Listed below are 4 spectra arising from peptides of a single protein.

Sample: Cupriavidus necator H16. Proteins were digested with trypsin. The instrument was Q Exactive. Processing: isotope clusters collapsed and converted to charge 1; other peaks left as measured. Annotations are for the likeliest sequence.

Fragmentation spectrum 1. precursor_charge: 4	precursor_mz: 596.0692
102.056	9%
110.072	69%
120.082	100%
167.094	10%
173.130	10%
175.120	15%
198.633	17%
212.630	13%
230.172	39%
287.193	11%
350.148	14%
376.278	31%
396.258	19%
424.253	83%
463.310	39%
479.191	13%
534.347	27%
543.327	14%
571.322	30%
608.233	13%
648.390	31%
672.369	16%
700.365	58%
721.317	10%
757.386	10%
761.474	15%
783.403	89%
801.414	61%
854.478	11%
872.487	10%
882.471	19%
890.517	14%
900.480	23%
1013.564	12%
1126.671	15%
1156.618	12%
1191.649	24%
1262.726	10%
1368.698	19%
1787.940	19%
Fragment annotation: 376.278 -> y(1) +K(tmt); 463.310 -> y(2) +S; 534.347 -> y(3) +A; 648.390 -> y(4) +N; 761.474 -> y(5) +L; 890.517 -> y(6) +E; 1156.618 -> y(8) +HE; 1368.698 -> y(10) +PD; 287.193 -> b(1) +(tmt)-G; 424.253 -> b(2) +H; 212.630 -> b(2)++; 571.322 -> b(3) +F; 700.365 -> b(4) +E; 801.414 -> b(5) +T; 900.480 -> b(6) +V; 1013.564 -> b(7) +I; 783.403 -> b(5)-H2O; 882.471 -> b(6)-H2O; 396.258 -> a(2); 543.327 -> a(3); 672.369 -> a(4); 872.487 -> a(6); 350.148 -> int(PDH); 479.191 -> int(PDHE); 608.233 -> int(PDHEE); 721.317 -> int(PDHEEL); 102.056 -> imm(E); 110.072 -> imm(H); 120.082 -> imm(F); 230.172 -> tag ion
Proposed peptide: (tmt)-GHFETVIPDHEELNASK(tmt) - 99%

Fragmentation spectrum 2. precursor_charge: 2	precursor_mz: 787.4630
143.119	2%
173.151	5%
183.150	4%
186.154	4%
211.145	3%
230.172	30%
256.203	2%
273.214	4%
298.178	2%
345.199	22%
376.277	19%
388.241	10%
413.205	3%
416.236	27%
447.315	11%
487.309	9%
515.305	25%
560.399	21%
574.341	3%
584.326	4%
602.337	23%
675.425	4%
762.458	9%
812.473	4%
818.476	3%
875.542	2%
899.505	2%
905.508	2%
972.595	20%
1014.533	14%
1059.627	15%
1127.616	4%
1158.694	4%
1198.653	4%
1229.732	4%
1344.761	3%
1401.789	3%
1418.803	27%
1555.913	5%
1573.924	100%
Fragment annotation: 376.277 -> y(1) +K(tmt); 447.315 -> y(2) +A; 560.399 -> y(3) +L; 675.425 -> y(4) +D; 762.458 -> y(5) +S; 875.542 -> y(6) +L; 972.595 -> y(7) +P; 1059.627 -> y(8) +S; 1158.694 -> y(9) +V; 1229.732 -> y(10) +A; 345.199 -> b(1) +(tmt)-D; 416.236 -> b(2) +A; 515.305 -> b(3) +V; 602.337 -> b(4) +S; 812.473 -> b(6) +PL; 899.505 -> b(7) +S; 1014.533 -> b(8) +D; 1127.616 -> b(9) +L; 1198.653 -> b(10) +A; 584.326 -> b(4)-H2O; 388.241 -> a(2); 487.309 -> a(3); 574.341 -> a(4); 1573.924 -> parent; 183.150 -> int(PL-CO); 211.145 -> int(PL); 298.178 -> int(SPL); 413.205 -> int(PLSD); 230.172 -> tag ion
Proposed peptide: (tmt)-DAVSPLSDLAK(tmt) - 99%

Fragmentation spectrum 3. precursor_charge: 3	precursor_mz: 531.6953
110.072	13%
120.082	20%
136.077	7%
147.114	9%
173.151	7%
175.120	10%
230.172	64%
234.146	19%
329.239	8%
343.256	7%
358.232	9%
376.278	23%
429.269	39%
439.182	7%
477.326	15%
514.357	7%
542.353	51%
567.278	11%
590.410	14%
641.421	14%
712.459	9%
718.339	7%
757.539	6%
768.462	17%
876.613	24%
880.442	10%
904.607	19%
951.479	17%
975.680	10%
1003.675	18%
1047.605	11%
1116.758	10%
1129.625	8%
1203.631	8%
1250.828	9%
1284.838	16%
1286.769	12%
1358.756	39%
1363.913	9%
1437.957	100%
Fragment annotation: 376.278 -> y(1) +K(tmt); 477.326 -> y(2) +T; 590.410 -> y(3) +L; 1250.828 -> y(7); 343.256 -> b(1) +(tmt)-L; 757.539 -> b(3) +K(tmt)G; 904.607 -> b(4) +F; 1003.675 -> b(5) +V; 1116.758 -> b(6) +L; 876.613 -> a(4); 975.680 -> a(5); 120.082 -> imm(F); 230.172 -> tag ion
Proposed peptide: (tmt)-LK(tmt)GFVLTK(tmt) - 99%

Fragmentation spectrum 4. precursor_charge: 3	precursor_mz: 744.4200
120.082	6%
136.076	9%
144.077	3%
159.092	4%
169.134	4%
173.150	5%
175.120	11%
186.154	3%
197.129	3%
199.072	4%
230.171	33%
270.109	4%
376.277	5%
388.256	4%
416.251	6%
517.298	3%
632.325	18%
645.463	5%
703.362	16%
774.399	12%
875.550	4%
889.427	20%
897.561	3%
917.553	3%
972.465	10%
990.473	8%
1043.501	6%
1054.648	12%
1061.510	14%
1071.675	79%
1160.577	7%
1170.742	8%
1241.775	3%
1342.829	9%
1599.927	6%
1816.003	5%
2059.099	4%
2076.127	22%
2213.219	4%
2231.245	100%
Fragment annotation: 175.120 -> y(1) +R; 645.463 -> y(3) +LK(tmt); 875.550 -> y(5) +TE; 1071.675 -> y(7) +PV; 1170.742 -> y(8) +V; 1241.775 -> y(9) +A; 1342.829 -> y(10) +T; 1599.927 -> y(13) +AAD; 1816.003 -> y(15) +TD; 416.251 -> b(1) +(tmt)-W; 517.298 -> b(2) +T; 632.325 -> b(3) +D; 703.362 -> b(4) +A; 774.399 -> b(5) +A; 889.427 -> b(6) +D; 990.473 -> b(7) +T; 1061.510 -> b(8) +A; 1160.577 -> b(9) +V; 1054.648 -> y(7)-NH3; 972.465 -> b(7)-H2O; 1043.501 -> b(8)-H2O; 388.256 -> a(1); 2231.245 -> parent; 169.134 -> int(VP-CO); 197.129 -> int(VP); 897.561 -> int(PVTELK(tmt)); 159.092 -> imm(W); 230.171 -> tag ion
Proposed peptide: (tmt)-WTDAADTAVPVTELK(tmt)R - 99%

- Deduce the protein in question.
  2-oxoglutarate dehydrogenase E1 component (odhA, Q59106).

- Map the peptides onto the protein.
  WTDAADTAVPVTELKR (547-562), DAVSPLSDLAK (796-806), GHFETVIPDHEELNASK (807-823), LKGFVLTK (943-950).

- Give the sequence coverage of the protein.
  Residues covered: 52; residues in the protein: 950; coverage: 5%.